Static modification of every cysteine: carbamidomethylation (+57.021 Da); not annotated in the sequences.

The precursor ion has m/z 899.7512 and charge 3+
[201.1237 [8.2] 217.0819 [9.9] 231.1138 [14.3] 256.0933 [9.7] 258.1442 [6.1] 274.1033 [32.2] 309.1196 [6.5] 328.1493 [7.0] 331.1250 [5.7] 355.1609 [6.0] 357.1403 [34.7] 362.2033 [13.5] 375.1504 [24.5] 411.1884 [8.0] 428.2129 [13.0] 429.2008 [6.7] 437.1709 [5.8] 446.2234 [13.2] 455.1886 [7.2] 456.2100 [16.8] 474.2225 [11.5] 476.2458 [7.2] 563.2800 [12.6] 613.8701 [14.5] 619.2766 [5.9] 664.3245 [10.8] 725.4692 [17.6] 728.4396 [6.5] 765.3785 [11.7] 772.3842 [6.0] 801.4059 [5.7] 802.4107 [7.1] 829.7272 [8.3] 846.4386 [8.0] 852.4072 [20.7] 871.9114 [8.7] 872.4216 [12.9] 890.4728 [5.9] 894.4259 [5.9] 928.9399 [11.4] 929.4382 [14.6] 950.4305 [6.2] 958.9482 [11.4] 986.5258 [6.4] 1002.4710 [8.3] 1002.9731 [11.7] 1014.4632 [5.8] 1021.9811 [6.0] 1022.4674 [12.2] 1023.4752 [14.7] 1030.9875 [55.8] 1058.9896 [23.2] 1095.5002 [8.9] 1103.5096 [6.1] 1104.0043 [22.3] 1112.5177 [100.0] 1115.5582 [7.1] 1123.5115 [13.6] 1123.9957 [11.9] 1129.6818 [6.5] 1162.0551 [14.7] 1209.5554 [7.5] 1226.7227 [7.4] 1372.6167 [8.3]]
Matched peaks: no assignments
First choice: no confident match
Neutral mass: 2696.232 Da

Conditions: The peptides come from proteins digested with trypsin. Tandem mass spectra were obtained on Q Exactive HF by means of HCD fragmentation.